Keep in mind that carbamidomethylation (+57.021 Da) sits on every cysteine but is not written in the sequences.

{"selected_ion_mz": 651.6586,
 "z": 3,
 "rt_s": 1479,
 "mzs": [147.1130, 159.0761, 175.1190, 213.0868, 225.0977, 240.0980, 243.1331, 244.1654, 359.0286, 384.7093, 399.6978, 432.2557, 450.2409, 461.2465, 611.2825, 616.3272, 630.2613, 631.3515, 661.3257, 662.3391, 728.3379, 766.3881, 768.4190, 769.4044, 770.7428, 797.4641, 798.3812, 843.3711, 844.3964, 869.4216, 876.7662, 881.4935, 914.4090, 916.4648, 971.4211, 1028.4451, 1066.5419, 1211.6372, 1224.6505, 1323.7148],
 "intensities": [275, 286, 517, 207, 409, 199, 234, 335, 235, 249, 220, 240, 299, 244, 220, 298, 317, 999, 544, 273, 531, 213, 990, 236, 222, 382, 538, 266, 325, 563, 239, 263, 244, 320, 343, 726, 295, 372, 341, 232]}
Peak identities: 175.1190 y1+, 461.2465 y5+, 631.3515 y7+, 768.4190 y8+, 384.7093 y8++, 881.4935 y9+, 1224.6505 y13+, 1323.7148 y14+, 225.0977 b2+, 630.2613 b6+
Interpretation: HSYGGQVGTNALHGLGSAAR (0.90)
Formula: C82H129N29O27
Monoisotopic mass: 1951.9613 Da
Precursor mass error: -3.7 ppm
Share of listed intensity explained: 32%
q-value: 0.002
Measured neutral mass: 1951.954 Da
Order not fixed by the main ion series: H1-S2, Y3-Q6, G8-A11, G14-L15, G16-A19

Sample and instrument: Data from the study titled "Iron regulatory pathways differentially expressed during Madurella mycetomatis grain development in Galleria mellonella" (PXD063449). Taxon: Madurella mycetomatis. Recorded for this sample: strain: MM55; material: mycelia; treatment: iron limitation; time: 7 days; medium: iron-deplete yeast nitrogen base with glucose and glutamine, pH 6.5; extract: SDS lysate, FASP tryptic digest. Digest: trypsin. Precursors were fragmented using HCD; instrument: Q Exactive.